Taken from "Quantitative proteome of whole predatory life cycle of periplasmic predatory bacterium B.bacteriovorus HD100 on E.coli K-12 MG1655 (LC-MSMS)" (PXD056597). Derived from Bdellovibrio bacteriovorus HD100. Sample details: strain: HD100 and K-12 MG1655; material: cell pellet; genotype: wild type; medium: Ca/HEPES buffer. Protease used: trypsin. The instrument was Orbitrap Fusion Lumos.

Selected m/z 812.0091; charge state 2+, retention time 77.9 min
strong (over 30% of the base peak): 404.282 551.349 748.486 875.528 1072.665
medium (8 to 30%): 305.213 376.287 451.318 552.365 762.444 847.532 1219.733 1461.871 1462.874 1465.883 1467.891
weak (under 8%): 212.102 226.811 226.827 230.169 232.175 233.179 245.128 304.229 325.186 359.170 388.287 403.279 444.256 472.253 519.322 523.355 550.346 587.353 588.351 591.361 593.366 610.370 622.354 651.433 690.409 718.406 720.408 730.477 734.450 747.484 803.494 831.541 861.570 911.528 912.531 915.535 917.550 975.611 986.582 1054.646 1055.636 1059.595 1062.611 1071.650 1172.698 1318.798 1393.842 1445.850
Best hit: [TMTpro]-VFPNIPVTK[TMTpro] (very high, 99%)
Modified residues: a TMTpro tag on the N-terminus and a TMTpro tag on K9; Elemental formula: C65[13C]14H129N13[15N]4O18; Calculated monoisotopic mass: 1622.0053 Da; From protein: Large ribosomal subunit protein uL16 (rplP, Q6MJ21); Precursor neutral mass: 1622.004 Da
Fragment assignments: 212.102 [internal PN]; 245.128 [internal FP]; 305.213 [tag ion]; 325.186 [internal PNI]; 359.170 [internal FPN]; 376.287 [a1]; 404.282 [b1]; 451.318 [y1]; 472.253 [internal FPNI]; 523.355 [a2]; 551.349 [b2]; 552.365 [y2]; 610.370 [y8^2+]; 622.354 [internal PNIPVT]; 651.433 [y3]; 730.477 [y4-H2O]; 734.450 [a4]; 748.486 [y4]; 762.444 [b4]; 803.494 [precursor-NH3^2+]; 847.532 [a5]; 861.570 [y5]; 875.528 [b5]; 975.611 [y6]; 1055.636 [y7-NH3]; 1071.650 [b7]; 1072.665 [y7]; 1172.698 [b8]; 1219.733 [y8]